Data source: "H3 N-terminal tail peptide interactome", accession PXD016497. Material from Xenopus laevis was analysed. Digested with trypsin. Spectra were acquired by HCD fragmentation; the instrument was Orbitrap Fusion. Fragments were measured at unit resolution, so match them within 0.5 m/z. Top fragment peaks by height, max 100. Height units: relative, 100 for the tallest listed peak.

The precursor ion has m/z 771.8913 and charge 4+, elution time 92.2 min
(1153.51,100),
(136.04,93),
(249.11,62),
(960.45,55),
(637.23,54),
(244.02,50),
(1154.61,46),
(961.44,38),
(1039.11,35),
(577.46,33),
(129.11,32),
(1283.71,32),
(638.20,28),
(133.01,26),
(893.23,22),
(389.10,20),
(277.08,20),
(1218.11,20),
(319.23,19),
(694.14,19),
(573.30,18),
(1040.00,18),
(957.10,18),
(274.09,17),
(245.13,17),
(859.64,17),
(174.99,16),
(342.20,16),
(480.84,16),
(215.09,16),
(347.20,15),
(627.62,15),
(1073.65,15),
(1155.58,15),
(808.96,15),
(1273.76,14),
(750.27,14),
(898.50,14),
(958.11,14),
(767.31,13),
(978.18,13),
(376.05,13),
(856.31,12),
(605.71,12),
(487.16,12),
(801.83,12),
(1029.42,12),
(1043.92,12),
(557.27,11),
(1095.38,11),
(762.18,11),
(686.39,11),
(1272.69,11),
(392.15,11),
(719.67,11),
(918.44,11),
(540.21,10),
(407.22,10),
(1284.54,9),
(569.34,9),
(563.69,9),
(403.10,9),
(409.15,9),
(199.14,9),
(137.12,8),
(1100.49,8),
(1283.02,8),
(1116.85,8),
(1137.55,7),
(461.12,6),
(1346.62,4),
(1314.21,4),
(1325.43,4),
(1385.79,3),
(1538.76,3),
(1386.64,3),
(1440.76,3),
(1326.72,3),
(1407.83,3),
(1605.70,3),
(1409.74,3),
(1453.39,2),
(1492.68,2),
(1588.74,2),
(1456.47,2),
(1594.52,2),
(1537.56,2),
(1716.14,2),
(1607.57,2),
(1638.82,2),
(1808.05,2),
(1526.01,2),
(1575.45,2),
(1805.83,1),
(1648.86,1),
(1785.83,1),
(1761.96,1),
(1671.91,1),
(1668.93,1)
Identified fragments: 136.04 (immonium Y), 174.99 (y1), 249.11 (a2), 274.09 (y2), 277.08 (b2), 319.23 (y5++), 392.15 (b3), 403.10 (y3), 480.84 (y8++), 540.21 (y4), 557.27 (y14+++), 637.23 (y5), 638.20 (y5 isotope), 750.27 (y6), 762.18 (y13++ or b6-H2O), 767.31 (precursor-H2O++++), 893.23 (y15++), 960.45 (y8), 961.44 (y8 isotope), 1039.11 (y17++), 1073.65 (y9), 1095.38 (y18++), 1153.51 (y19++), 1218.11 (y20++), 1272.69 (y11), 1283.02 (y21++), 1385.79 (y12), 1386.64 (y12 isotope)
Best candidate: YLDQMEDLYEDFHIAKLPLLPHEVR
Conf.: 99%
Monoisotopic mass: 3083.5426 Da; Error: -2.1 ppm; Explained intensity: 49%; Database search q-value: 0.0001